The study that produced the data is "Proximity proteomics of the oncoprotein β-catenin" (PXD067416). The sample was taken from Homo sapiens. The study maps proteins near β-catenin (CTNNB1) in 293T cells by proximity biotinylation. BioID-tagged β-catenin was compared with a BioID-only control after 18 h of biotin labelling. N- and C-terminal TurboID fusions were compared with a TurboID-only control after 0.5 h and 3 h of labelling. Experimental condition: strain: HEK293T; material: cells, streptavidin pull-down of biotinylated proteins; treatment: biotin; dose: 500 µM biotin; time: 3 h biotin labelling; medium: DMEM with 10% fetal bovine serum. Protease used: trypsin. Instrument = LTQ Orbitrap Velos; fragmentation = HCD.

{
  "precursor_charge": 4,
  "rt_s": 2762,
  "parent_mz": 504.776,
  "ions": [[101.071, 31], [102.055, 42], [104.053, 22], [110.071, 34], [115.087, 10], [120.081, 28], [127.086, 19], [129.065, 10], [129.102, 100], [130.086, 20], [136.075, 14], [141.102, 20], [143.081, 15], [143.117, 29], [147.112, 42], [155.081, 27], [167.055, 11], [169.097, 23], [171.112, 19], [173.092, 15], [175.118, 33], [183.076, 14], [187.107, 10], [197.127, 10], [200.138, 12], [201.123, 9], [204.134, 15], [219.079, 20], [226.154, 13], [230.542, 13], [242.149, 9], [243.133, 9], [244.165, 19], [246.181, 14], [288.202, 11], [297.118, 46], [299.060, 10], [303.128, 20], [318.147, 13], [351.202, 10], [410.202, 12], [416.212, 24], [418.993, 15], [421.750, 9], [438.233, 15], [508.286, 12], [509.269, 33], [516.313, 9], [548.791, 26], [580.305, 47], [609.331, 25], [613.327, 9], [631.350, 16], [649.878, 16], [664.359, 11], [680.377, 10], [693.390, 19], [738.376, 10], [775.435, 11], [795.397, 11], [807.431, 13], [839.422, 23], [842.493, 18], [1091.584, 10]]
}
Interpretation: SSQLLEPAVEETTKKEVK (prob. 0.90)
Modifications: none | Monoisotopic mass: 2015.0787 Da | Intensity explained: 26% | Cleavages seen: 6 of 17 | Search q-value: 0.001 | Protein match: Protein ELYS (AHCTF1, Q8WYP5) | Measured neutral mass: 2015.075 Da
Peak assignments:
- Imm-Q, 101.071
- Imm-E, 102.055
- y1-H2O, 129.102
- y1-NH3, 130.086
- y1, 147.112
- y2, 246.181
- b3, 303.128
- b4, 416.212
- y11++, 631.350
- y9, 1091.584